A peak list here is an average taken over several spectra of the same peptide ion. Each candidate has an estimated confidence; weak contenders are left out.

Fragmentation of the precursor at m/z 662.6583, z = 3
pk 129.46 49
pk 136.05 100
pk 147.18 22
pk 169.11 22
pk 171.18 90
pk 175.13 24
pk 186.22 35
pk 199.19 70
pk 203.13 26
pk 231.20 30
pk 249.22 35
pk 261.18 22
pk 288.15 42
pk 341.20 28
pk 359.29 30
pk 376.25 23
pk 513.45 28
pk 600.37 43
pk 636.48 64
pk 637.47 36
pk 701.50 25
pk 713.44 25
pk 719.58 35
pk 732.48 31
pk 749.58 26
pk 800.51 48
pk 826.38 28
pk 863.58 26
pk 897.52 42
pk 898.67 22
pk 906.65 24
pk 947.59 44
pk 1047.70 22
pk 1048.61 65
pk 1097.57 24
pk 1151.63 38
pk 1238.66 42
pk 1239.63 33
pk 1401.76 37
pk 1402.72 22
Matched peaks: imm(Y) at 136.05, y1+ at 147.18, a2+ at 171.18, y2-H2O+ at 186.22, b2+ at 199.19, y3+ at 261.18, y4-NH3+ at 359.29, y4+ at 376.25, y5+ at 513.45, y6+ at 600.37, y13++ at 701.50, y7+ at 713.44, y8+ at 800.51, b16++ at 863.58, y9+ at 947.59, y11+ at 1151.63, y12+ at 1238.66, y12+ iso1 at 1239.63, y13+ at 1401.76, y13+ iso1 at 1402.72
Proposed sequence: VVTEGVYSGFFSLSHDGGK (99%)
Chemical formula: C90H132N22O29; Calculated monoisotopic mass: 1984.9531 Da; Cleavages seen: 12 of 18

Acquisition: Species: Zea mays. The spectra were recorded with HCD fragmentation. The fragment scans are low resolution (about ±0.5 m/z).